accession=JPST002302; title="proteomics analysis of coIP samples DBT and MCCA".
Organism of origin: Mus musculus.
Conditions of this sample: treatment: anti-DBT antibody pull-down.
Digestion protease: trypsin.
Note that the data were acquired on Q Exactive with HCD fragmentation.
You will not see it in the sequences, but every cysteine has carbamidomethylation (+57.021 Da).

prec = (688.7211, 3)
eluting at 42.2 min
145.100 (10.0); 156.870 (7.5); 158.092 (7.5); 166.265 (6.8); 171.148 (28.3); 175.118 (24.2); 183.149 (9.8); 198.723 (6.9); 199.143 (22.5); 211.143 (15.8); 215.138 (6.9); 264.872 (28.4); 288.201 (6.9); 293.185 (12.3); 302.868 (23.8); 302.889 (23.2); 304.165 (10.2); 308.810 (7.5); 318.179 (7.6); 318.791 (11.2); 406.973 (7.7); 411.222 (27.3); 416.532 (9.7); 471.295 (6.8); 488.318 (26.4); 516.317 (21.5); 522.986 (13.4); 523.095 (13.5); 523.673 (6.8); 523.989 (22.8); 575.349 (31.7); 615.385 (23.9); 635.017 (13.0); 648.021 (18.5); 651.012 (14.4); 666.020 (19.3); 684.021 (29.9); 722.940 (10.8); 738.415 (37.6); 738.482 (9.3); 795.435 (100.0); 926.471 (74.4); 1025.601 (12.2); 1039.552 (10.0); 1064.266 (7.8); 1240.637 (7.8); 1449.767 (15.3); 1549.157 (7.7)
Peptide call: VVLGFVPLAEIMGYSTVLR
Confidence: 0.99
Other contenders: none
Elemental formula: C97H158N22O25S
Calculated monoisotopic mass: 2063.1489 Da
Intensity explained: 59%
Backbone bonds with an ion: 11 of 18
Source protein: Ribosome-releasing factor 2, mitochondrial (Gfm2, Q8R2Q4)
Observed mass: 2063.141 Da
Order not shown by the fragments: L3-F5, P7-E10, T16-V17
Peak annotations:
- 175.118: y_1 +R
- 288.201: y_2 +L
- 488.318: y_4 +TV
- 575.349: y_5 +S
- 738.415: y_6 +Y
- 795.435: y_7 +G
- 926.471: y_8 +M
- 1039.552: y_9 +I
- 1449.767: y_13
- 199.143: b_2 +VV
- 516.317: b_5 +LGF
- 615.385: b_6 +V
- 1025.601: b_10
- 158.092: y_1-NH3
- 471.295: y_4-NH3
- 171.148: a_2
- 183.149: internal-PL-CO
- 211.143: internal-PL
- 304.165: internal-GFV
- 318.179: internal-LGF
- 411.222: internal-PLAE